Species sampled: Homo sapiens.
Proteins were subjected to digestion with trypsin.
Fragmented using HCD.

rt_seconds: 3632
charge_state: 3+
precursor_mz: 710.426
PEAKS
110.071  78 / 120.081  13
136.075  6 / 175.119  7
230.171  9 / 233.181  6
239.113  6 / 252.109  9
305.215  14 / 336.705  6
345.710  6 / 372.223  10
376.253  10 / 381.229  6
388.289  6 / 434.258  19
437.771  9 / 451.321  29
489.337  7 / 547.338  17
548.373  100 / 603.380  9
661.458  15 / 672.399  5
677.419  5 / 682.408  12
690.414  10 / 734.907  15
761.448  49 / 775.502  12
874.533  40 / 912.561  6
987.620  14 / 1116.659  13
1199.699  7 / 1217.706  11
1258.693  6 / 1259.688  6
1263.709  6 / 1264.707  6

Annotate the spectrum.
451.321 (y(1)+), 548.373 (y(2)+), 661.458 (y(3)+), 775.502 (y(4)+), 912.561 (y(5)+), 376.253 (b(1)+), 489.337 (b(2)+), 603.380 (b(3)+), 690.414 (b(4)+), 761.448 (b(5)+), 874.533 (b(6)+), 987.620 (b(7)+), 1116.659 (b(8)+), 1217.706 (b(9)+), 734.907 (b(11)++), 672.399 (b(4)-H2O+), 1199.699 (b(9)-H2O+), 239.113 (internal TH), 252.109 (internal HN), 110.071 (immonium H), 305.215 (intact tag)

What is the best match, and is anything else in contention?
[+304.2071]-ALNSAILETHNLPK[+304.2071] [confident]